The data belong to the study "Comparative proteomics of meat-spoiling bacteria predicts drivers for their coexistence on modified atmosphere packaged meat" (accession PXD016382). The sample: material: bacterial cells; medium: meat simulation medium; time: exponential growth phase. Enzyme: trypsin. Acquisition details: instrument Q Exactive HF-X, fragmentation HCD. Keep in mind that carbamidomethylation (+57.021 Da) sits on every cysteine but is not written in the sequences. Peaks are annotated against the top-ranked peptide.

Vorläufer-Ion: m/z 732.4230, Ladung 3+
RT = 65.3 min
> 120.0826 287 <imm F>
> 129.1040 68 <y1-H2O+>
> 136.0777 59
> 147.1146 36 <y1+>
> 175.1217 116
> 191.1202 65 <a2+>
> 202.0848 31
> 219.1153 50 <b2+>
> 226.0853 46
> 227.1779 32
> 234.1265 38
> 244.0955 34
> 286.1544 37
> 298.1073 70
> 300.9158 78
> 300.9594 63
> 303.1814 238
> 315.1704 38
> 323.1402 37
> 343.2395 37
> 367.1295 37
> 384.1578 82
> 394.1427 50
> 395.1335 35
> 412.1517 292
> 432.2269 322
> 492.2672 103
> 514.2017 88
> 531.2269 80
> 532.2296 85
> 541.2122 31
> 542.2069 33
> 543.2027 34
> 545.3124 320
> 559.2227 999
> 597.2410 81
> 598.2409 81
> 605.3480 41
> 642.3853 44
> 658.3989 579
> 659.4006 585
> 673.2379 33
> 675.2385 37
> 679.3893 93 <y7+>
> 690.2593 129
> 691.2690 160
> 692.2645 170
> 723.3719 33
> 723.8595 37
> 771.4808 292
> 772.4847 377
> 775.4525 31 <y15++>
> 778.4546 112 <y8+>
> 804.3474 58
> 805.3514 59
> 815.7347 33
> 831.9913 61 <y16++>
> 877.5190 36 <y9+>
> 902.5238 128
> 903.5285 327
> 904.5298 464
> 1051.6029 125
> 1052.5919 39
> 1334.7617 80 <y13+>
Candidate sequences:
1) FASNIISKPVNFVVGIFSGAK (prob. 80%)
Measured neutral mass: 2194.247 Da